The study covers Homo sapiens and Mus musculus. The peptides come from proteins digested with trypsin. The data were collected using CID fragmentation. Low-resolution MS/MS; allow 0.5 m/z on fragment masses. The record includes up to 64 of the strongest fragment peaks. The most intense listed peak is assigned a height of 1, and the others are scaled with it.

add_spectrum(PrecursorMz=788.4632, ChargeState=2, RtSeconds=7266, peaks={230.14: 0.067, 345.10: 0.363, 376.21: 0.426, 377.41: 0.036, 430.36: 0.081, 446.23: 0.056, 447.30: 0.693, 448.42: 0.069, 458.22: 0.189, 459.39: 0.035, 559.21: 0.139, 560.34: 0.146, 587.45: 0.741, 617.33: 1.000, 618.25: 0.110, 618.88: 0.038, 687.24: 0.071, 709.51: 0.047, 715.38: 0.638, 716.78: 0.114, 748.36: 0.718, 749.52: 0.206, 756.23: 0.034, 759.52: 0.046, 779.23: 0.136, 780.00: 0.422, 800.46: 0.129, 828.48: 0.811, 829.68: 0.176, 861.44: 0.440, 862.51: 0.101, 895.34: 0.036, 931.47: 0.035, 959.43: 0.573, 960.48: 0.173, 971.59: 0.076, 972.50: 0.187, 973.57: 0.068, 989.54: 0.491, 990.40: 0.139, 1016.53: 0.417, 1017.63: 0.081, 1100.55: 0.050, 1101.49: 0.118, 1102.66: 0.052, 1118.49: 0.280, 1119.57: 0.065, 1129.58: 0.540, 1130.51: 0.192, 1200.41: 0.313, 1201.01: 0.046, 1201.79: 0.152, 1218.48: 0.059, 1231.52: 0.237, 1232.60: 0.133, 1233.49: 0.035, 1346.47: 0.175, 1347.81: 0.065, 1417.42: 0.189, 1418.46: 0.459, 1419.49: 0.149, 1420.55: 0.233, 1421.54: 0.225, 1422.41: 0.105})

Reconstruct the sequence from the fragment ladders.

At charge 2+, a precursor m/z of 788.4632 gives a neutral mass of 1574.912 Da.

We read the y series from the C-terminus, starting from water plus a proton (19.018):
y1 376.21: +357.19 = K(+229.16)
y2 447.30: +71.09 = A
y3 560.34: +113.04 = L/I
y4 617.33: +56.99 = G
y5 748.36: +131.03 = M
y6 861.44: +113.08 = L/I
y7 989.54: +128.10 = Q
y8 1118.49: +128.95 = E
y9 1231.52: +113.03 = L/I
From the last y ion to the intact peptide (MH+): 344.40 = D with the terminal +229.16

Start at 1.007 (a proton) and follow the b series from the N-terminus:
b1 345.10: +344.09 = D with the terminal +229.16
b2 458.22: +113.12 = L/I
b3 587.45: +129.23 = E
b4 715.38: +127.93 = Q
b5 828.48: +113.10 = L/I
b6 959.43: +130.95 = M
b7 1016.53: +57.10 = G
b8 1129.58: +113.05 = L/I
MH+ less water exceeds the last b ion by 428.33, corresponding to a gap, perhaps A + K(+229.16)

matched_peptide = [TMT6plex]-DLEQLMGIAK[TMT6plex]; calculated_mass = 1574.911 Da. These steps cannot tell L from I.

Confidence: 0.99
Matched peaks: b1 345.10, y1 376.21, y1 iso1 377.41, a2 or y2-NH3 430.36, y2 447.30, y2 iso1 448.42, b2 458.22, b2 iso1 459.39, a3 559.21, y3 560.34, b3 587.45, y4 617.33, y4 iso1 618.25, a4 687.24, b4 715.38, y5 748.36, y5 iso1 749.52, prec-H2O++ 779.23, b5 828.48, b5 iso1 829.68, y6 861.44, y6 iso1 862.51, a6 931.47, b6 959.43, b6 iso1 960.48, y7-H2O 971.59, y7-NH3 972.50, y7-NH3 iso1 973.57, y7 989.54, y7 iso1 990.40, b7 1016.53, b7 iso1 1017.63, y8-H2O 1100.55, y8-NH3 or a8 1101.49, y8 1118.49, y8 iso1 1119.57, b8 1129.58, b8 iso1 1130.51, y9 1231.52, y9 iso1 1232.60